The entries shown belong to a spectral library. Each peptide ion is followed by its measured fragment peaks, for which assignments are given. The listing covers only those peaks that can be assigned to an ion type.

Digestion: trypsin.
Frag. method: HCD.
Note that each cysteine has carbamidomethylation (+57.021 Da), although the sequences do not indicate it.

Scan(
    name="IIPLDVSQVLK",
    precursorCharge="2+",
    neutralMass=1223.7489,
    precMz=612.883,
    data=[(147.113, 113, "y1"), (183.149, 604, "int. IP-CO"), (187.107, 19, "int. VS"), (199.180, 668, "a2"), (201.123, 60, "int. LD-CO"), (211.144, 249, "int. IP"), (215.103, 20, "int. DV"), (216.097, 53, "int. SQ"), (227.175, 147, "b2"), (229.118, 41, "int. LD"), (242.186, 15, "y2-H2O"), (260.197, 120, "y2"), (315.164, 73, "int. VSQ"), (326.171, 320, "int. PLD"), (328.184, 13, "int. LDV"), (359.267, 57, "y3"), (414.237, 20, "int. VSQV"), (425.239, 117, "int. PLDV"), (428.252, 17, "int. SQVL"), (430.193, 77, "int. DVSQ"), (470.296, 17, "y4-NH3"), (487.324, 67, "y4"), (499.797, 772, "y9++"), (512.273, 47, "int. PLDVS"), (574.355, 218, "y5"), (640.328, 158, "int. PLDVSQ"), (673.424, 247, "y6"), (788.451, 999, "y7"), (901.535, 534, "y8"), (998.588, 720, "y9")]
)
Probability correct: 99%

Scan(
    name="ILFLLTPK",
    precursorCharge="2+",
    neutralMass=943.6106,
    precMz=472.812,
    data=[(147.113, 171, "y1"), (199.180, 982, "a2"), (215.139, 99, "int. LT"), (226.154, 141, "y2-H2O"), (227.175, 384, "b2"), (233.165, 339, "int. LF-CO"), (244.165, 999, "y2"), (261.159, 536, "int. LF"), (310.214, 28, "int. LLT-H2O"), (327.201, 22, "y3-H2O"), (328.222, 37, "int. LLT"), (345.214, 315, "y3"), (374.244, 313, "b3"), (440.288, 162, "y4-H2O"), (458.295, 101, "y4"), (475.292, 163, "int. FLLT"), (571.380, 262, "y5"), (700.441, 99, "y6-H2O"), (718.448, 874, "y6"), (813.518, 26, "y7-H2O"), (831.536, 224, "y7")]
)
Probability correct: 99%

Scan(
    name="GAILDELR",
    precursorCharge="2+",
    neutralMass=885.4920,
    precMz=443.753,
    data=[(157.133, 70, "int. AI-CO"), (158.092, 36, "y1-NH3"), (175.119, 146, "y1"), (185.129, 79, "int. AI"), (199.180, 121, "int. IL-CO"), (201.123, 13, "int. LD-CO"), (214.155, 14, "a3"), (227.175, 39, "int. IL"), (229.118, 41, "int. LD"), (242.150, 162, "b3"), (245.077, 37, "int. DE"), (271.175, 54, "y2-NH3"), (288.202, 308, "y2"), (342.204, 14, "int. ILD"), (358.161, 48, "int. LDE"), (417.245, 295, "y3"), (471.246, 13, "int. ILDE"), (515.251, 34, "y4-NH3"), (532.272, 676, "y4"), (628.334, 46, "y5-NH3"), (645.355, 999, "y5"), (758.439, 185, "y6")]
)
Probability correct: 99%